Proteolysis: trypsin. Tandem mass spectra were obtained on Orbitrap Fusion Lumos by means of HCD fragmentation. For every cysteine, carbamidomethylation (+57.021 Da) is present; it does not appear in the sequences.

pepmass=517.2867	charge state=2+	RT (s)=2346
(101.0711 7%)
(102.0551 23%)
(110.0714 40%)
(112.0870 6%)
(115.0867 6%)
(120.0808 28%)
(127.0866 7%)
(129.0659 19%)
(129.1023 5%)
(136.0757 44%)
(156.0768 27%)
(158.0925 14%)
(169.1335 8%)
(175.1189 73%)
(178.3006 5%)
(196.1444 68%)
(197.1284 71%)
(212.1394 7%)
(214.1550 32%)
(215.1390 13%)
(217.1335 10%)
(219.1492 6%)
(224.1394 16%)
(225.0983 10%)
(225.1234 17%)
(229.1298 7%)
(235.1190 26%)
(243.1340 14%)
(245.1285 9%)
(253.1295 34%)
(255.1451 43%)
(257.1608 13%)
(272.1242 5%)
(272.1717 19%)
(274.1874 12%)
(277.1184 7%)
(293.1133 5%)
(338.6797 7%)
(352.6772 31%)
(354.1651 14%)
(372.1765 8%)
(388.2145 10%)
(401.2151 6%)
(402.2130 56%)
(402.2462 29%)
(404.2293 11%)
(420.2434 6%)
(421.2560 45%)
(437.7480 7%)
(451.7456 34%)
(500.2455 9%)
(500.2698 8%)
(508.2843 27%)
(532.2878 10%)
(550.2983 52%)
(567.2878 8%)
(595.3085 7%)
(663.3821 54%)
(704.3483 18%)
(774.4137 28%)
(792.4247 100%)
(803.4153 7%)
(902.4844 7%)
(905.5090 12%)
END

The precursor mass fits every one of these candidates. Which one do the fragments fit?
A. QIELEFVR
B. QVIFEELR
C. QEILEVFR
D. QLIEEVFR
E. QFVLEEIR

A (QIELEFVR).

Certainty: high, 99%
Ion assignments: 101.0711 = a1; 102.0551 = Imm-E; 112.0870 = Imm-R-NH3; 120.0808 = Imm-F; 158.0925 = y1-NH3; 175.1189 = y1; 214.1550 = a2; 215.1390 = int(IE-CO); 224.1394 = b2-H2O; 225.1234 = b2-NH3; 243.1340 = int(IE); 257.1608 = y2-NH3; 274.1874 = y2; 277.1184 = int(EF); 354.1651 = b3-NH3; 372.1765 = int(ELE); 404.2293 = y3-NH3; 421.2560 = y3; 508.2843 = prec-H2O++; 532.2878 = y4-H2O; 550.2983 = y4; 595.3085 = b5-H2O; 663.3821 = y5; 774.4137 = y6-H2O; 792.4247 = y6; 905.5090 = y7